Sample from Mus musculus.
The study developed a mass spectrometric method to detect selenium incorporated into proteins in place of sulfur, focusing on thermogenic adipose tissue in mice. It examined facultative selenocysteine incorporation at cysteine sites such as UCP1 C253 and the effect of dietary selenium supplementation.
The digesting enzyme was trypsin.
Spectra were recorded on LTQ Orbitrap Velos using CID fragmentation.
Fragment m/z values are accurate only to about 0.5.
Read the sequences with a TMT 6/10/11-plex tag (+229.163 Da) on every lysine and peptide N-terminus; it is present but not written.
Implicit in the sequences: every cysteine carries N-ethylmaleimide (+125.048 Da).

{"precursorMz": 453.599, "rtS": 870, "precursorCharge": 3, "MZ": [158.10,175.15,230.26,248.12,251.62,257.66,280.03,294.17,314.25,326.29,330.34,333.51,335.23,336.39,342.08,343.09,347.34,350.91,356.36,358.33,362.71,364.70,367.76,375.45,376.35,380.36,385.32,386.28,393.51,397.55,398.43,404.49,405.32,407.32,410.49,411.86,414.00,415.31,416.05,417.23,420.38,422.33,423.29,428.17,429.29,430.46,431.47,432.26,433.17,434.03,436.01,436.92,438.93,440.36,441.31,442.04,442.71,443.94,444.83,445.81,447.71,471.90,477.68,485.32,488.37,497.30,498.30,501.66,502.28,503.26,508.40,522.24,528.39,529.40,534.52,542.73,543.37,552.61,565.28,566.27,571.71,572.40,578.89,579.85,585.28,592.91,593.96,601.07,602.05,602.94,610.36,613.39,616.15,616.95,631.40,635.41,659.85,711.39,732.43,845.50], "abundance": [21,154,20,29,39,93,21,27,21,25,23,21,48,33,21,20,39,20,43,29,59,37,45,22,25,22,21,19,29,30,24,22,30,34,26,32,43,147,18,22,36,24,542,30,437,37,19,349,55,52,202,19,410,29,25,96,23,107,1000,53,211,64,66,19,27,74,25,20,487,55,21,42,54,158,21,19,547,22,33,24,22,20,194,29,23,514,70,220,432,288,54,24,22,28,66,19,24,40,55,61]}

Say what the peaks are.
175.15: y1, 257.66: b2++, 405.32: y3, 423.29: y7++, 429.29: b5++, 447.71: p-H2O+++, 502.28: y4, 503.26: y4 M+1, 543.37: b7++, 592.91: b8++, 631.40: y5, 732.43: y6, 845.50: y7

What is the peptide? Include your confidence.
QRLTEPMVR - 0.99

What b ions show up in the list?
b2, b5, b7 and b8.

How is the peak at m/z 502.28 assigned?
The peak at m/z 502.28 comes from y4, that is, the last 4 residues (PMVR), charge 1+.

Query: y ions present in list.
y1, y3, y4, y5, y6 and y7.

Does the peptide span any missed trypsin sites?
Number missed: 1, directly after R2.